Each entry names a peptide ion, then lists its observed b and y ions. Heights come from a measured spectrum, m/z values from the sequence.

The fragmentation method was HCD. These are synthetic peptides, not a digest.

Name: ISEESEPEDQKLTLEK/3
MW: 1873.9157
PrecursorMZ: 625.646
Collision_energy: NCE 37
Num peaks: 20
147.113 34 y1
201.123 34 b2
276.155 21 y2
389.239 16 y3
487.779 3 y8^2+
490.287 30 y4
552.301 6 y9^2+
600.827 100 y10^2+
603.371 22 y5
665.348 5 y11^2+
708.864 8 y12^2+
731.466 17 y6
773.386 7 y13^2+
859.525 14 y7
881.423 7 y15^2+
974.552 22 y8
1103.594 11 y9
1200.647 84 y10
1329.690 5 y11
1416.722 7 y12

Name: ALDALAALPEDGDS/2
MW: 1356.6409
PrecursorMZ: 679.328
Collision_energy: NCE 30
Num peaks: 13
106.050 7 y1
185.128 12 b2
221.077 6 y2
300.155 24 b3
371.193 26 b4
393.125 5 y4
484.277 9 b5
522.168 3 y5
555.314 25 b6
619.221 100 y6
626.351 29 b7
732.305 23 y7
739.435 4 b8

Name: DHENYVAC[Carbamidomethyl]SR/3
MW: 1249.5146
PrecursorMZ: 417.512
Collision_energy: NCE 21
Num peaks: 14
211.594 2 y3^2+
247.113 4 y4^2+
253.093 2 b2
262.151 5 y2
296.647 2 y5^2+
330.125 2 b5^2+
379.659 3 b6^2+
382.136 3 b3
422.182 19 y3
493.219 100 y4
496.179 20 b4
592.287 9 y5
659.242 69 b5
758.310 5 b6

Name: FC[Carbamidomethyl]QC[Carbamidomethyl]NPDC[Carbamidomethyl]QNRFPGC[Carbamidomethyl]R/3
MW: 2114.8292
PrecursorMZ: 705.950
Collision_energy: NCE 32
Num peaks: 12
175.119 18 y1
308.106 22 b2
489.224 15 y4
517.751 4 y8^2+
597.766 48 y9^2+
636.292 6 y5
655.280 12 y10^2+
703.806 100 y11^2+
760.828 43 y12^2+
840.843 94 y13^2+
904.872 88 y14^2+
984.888 16 y15^2+